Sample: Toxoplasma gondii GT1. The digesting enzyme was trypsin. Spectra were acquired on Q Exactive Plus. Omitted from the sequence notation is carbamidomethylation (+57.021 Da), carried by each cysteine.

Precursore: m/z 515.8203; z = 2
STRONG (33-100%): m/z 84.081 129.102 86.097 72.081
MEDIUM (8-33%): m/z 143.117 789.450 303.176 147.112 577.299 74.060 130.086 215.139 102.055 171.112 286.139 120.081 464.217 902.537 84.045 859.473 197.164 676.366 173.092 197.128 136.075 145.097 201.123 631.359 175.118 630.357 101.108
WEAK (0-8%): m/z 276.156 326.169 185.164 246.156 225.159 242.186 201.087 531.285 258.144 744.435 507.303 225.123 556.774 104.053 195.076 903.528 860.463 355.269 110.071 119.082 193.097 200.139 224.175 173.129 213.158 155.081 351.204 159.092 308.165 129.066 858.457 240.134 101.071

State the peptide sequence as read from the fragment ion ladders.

The precursor ion (m/z 515.8203, charge 2+) has a neutral mass of 1029.626 Da.

Reading the y ions from the C-terminus, with water plus a proton (19.018) as the start:
y1 147.112: +128.094 = K
y2 276.156: +129.044 = E
y4 464.217: +188.061 = a mass that would fit G + M, or S + T
y5 577.299: +113.082 = L/I
y6 676.366: +99.067 = V
y7 789.450: +113.084 = L/I
y8 902.537: +113.087 = L/I
Intact peptide (MH+) less the final y ion: 128.10 = K

b-ion ladder, read starting at the N-terminus, from a single proton (1.007):
b2 242.186: +241.179 = a mass that would fit K + L/I
b3 355.269: +113.083 = L/I

These steps get as far as KLLVL[188.061]EK, leaving the gaps open. Read L as L or I.

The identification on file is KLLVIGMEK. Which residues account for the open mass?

188.061: GM, 188.062 by calculation
Peptide mass: 1029.626 Da (calculated).

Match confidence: almost certain
Identified fragments:
147.112: y1
276.156: y2
464.217: y4
577.299: y5
676.366: y6
789.450: y7
902.537: y8
242.186: b2
355.269: b3
129.102: y1-H2O
130.086: y1-NH3
258.144: y2-H2O
224.175: b2-H2O
225.159: b2-NH3
101.108: a1
507.303: parent-NH3 2+
72.081: imm V
84.045: imm E-H2O
84.081: imm K-NH3
86.097: imm L/I
102.055: imm E
104.053: imm M